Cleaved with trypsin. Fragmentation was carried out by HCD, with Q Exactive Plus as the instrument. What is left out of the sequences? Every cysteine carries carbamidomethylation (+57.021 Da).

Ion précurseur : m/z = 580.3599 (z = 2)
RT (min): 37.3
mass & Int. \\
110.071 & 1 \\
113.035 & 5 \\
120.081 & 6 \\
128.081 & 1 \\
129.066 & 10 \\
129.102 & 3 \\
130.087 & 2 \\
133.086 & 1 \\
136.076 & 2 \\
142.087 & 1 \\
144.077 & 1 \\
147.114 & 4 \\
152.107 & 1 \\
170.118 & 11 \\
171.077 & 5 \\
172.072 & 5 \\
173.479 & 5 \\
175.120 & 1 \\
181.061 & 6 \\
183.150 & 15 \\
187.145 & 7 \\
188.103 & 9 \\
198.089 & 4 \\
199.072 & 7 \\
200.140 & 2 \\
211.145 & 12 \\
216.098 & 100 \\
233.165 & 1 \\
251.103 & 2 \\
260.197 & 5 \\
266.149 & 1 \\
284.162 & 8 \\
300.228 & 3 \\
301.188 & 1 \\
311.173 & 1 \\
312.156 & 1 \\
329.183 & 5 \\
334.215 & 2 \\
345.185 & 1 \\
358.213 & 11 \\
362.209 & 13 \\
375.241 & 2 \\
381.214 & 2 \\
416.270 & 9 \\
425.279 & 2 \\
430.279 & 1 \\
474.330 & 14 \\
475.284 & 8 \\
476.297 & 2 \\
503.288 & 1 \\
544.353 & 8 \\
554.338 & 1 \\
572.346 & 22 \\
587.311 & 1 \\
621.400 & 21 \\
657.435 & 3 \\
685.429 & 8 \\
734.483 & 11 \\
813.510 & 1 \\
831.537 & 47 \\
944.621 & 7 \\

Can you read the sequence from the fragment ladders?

The precursor, m/z 580.3599 with charge state 2+, has neutral mass 1158.705 Da.

y ions: C-terminus first, starting mass water plus a proton (19.018):
y1 147.114: +128.096 = K
y2 260.197: +113.083 = L/I
y 474.330: +214.133 = possibly L/I + T
y 621.400: +147.070 = F
y 734.483: +113.083 = L/I
y 831.537: +97.054 = P
y 944.621: +113.084 = L/I
The gap from the last y ion to the whole peptide (MH+) is 215.09, which corresponds to possibly N + T, or Q + S

b series, read from the N-terminus, starting from a proton (1.007):
b2 216.098: +215.091 = possibly N + T, or Q + S
b3 329.183: +113.085 = L/I

Combined: [gap 215.091]LPLF[gap 214.133]LK. These steps give only the mass of each gap. Any L could be I.

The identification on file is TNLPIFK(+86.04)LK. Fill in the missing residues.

- TN: calculated 215.091, observed 215.091
- K(+86.04): calculated 214.132, observed 214.133
The whole peptide comes to 1158.701 Da, against 1158.705 measured.

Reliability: 0.90
Annotation: 120.081 = imm. F; 129.102 = y1-H2O; 130.087 = y1-NH3; 147.114 = y1; 183.150 = int. LP-CO; 188.103 = a2; 198.089 = b2-H2O; 199.072 = b2-NH3; 211.145 = int. LP; 216.098 = b2; 260.197 = y2; 301.188 = a3; 311.173 = b3-H2O; 312.156 = b3-NH3; 329.183 = b3; 334.215 = int. FK(+86.04)-CO; 358.213 = int. PIF; 362.209 = int. FK(+86.04); 416.270 = y6++; 474.330 = y3; 572.346 = int. PIFK(+86.04); 621.400 = y4; 685.429 = int. PIFK(+86.04)L; 734.483 = y5; 831.537 = y6; 944.621 = y7